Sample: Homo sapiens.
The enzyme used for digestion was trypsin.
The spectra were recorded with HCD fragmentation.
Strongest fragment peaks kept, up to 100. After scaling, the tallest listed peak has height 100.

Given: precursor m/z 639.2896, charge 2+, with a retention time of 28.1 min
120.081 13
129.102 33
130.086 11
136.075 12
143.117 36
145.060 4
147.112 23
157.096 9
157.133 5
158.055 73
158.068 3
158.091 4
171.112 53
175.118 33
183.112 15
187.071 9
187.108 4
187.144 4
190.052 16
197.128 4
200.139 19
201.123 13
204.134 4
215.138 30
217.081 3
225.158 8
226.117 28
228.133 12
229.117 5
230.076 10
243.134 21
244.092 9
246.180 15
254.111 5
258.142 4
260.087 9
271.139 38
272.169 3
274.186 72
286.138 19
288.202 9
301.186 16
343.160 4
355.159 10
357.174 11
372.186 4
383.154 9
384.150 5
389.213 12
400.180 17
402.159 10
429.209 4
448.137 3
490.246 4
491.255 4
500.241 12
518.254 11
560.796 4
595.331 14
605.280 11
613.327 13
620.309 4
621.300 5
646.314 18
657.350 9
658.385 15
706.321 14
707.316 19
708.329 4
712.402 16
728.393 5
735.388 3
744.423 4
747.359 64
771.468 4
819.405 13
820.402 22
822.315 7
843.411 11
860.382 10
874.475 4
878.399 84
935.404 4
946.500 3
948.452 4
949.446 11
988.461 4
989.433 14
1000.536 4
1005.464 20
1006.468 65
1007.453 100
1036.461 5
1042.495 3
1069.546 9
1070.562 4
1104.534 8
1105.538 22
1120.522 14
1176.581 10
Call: [+43.0058]-NIEMTQEDVR
Probability: 99%
Modified residues: carbamylation on the N-terminus
Calculated mass: 1276.5718 Da
Intensity explained: 33%
Species: Homo sapiens
Order not shown by the fragments: none
Annotated peaks:
175.118 → y1
274.186 → y2
389.213 → y3
518.254 → y4
646.314 → y5
747.359 → y6
878.399 → y7
1120.522 → y9
158.055 → b1
271.139 → b2
400.180 → b3
158.091 → y1-NH3
500.241 → y4-H2O
860.382 → y7-H2O
989.433 → y8-H2O
254.111 → b2-NH3
383.154 → b3-NH3
372.186 → a3